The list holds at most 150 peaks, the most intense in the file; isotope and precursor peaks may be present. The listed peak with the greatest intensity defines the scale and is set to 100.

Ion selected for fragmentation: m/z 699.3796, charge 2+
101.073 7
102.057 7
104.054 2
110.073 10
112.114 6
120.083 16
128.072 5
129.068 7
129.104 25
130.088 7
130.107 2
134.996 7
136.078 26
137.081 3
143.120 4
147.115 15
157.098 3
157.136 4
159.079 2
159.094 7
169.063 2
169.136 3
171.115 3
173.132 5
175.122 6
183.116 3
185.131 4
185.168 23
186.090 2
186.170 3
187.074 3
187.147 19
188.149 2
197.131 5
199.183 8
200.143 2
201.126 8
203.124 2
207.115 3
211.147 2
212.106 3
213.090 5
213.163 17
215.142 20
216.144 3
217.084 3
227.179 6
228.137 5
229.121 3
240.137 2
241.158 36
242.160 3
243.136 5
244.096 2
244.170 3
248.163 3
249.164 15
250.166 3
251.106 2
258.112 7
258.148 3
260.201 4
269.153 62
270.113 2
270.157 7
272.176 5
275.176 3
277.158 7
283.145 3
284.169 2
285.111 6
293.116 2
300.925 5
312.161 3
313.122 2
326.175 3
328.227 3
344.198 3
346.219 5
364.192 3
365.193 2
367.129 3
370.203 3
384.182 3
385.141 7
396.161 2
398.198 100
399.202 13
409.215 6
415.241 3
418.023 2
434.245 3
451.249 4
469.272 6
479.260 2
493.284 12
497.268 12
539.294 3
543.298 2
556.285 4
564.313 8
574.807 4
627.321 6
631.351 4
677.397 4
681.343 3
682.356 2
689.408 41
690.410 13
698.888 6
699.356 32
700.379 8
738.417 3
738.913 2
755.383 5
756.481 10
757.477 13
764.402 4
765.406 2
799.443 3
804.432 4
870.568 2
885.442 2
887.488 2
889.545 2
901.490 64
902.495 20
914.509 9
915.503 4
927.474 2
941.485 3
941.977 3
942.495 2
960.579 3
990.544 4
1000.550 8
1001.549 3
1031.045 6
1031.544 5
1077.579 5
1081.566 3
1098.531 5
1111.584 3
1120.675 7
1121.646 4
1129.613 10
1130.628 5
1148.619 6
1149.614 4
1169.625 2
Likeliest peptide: [+26.0157]-IEEVPDPVFAQK
Estimated confidence: fairly high
PTMs: an acetaldehyde adduct on the N-terminus
Intensity explained: 50%
Cleavages seen: 8 of 11
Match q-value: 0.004
Protein: PTS glucose transporter subunit IIA (ypqE, A0A1D2KY84)
Position in protein: 28-39
Measured neutral mass: 1396.745 Da
Annotation:
  147.115 y1
  275.176 y2
  493.284 y4
  689.408 y6
  804.432 y7
  901.490 y8
  451.249 y8^2+
  1129.613 y10
  269.153 b2
  398.198 b3
  497.268 b4
  129.104 y1-H2O
  130.088 y1-NH3
  258.148 y2-NH3
  1111.584 y10-H2O
  479.260 b4-H2O
  112.114 a1
  241.158 a2
  370.203 a3
  469.272 a4
  169.136 int. VP-CO
  197.131 int. VP
  201.126 int. EV-CO
  213.090 int. PD
  229.121 int. EV
  312.161 int. VPD
  326.175 int. EVP
  409.215 int. VPDP
  415.241 int. PVFA
  543.298 int. PVFAQ
  556.285 int. PDPVF
  627.321 int. PDPVFA
  101.073 Q immonium
  102.057 E immonium
  120.083 F immonium
  130.107 y1-H2O iso1
  242.160 a2 iso1
  270.157 b2 iso1
  399.202 b3 iso1
  690.410 y6 iso1
  902.495 y8 iso1

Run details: The sample: material: bacterial cells; medium: meat simulation medium; time: exponential growth phase. Digestion: trypsin. The fragmentation method was HCD, and the measurements were made on Q Exactive HF-X.